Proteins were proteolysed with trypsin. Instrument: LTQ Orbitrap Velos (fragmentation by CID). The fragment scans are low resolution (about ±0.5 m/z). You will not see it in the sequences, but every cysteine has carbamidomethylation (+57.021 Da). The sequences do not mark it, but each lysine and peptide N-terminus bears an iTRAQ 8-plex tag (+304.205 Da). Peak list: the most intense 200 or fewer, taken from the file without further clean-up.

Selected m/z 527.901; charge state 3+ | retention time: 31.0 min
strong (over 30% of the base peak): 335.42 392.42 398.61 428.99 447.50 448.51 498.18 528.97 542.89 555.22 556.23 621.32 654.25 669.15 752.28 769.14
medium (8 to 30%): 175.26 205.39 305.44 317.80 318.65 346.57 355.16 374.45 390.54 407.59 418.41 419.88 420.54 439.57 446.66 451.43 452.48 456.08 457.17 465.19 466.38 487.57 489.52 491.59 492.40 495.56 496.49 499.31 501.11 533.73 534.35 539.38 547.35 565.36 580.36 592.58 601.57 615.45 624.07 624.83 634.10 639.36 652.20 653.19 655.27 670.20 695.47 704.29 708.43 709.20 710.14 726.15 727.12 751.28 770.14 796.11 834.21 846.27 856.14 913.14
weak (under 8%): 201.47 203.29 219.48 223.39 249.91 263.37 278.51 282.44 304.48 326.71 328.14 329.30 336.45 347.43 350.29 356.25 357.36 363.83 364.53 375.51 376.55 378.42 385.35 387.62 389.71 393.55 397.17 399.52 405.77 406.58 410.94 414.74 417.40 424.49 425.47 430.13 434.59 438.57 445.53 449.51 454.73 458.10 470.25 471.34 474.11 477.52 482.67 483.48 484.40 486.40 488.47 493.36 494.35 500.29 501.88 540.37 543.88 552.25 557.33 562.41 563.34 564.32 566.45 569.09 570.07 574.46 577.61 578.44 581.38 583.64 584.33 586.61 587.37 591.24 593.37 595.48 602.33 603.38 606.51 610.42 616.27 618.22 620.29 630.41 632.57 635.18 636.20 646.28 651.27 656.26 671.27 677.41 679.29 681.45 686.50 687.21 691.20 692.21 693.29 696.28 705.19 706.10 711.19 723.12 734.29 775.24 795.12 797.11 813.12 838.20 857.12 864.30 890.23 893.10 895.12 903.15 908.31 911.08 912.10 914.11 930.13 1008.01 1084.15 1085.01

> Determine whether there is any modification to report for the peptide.
No, none to report.

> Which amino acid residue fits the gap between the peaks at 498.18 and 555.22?
Subtraction gives 57.04, which matches the residue mass of glycine (G) (57.02).

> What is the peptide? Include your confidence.
SFDDSGNGYCR, confident

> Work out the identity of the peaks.
175.26 -> y1+, 335.42 -> y5++ or y2+, 392.42 -> b1+, 393.55 -> b1+ M+1, 428.99 -> b5++, 448.51 -> b6-H2O++, 498.18 -> y3+, 499.31 -> y3+ M+1, 539.38 -> b2+, 540.37 -> b2+ M+1, 542.89 -> b8++, 555.22 -> y4+, 556.23 -> y4+ M+1, 654.25 -> b3+, 655.27 -> b3+ M+1, 669.15 -> y5+, 670.20 -> y5+ M+1, 704.29 -> b10++, 726.15 -> y6+, 727.12 -> y6+ M+1, 751.28 -> b4-H2O+, 769.14 -> b4+, 770.14 -> b4+ M+1

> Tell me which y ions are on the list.
y1, y3, y4, y5 and y6.

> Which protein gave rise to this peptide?
Fatty acid synthase (Fasn, P12785, Rattus norvegicus), residues 214 to 224.

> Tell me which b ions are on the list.
b1, b2, b3, b4, b5, b8 and b10.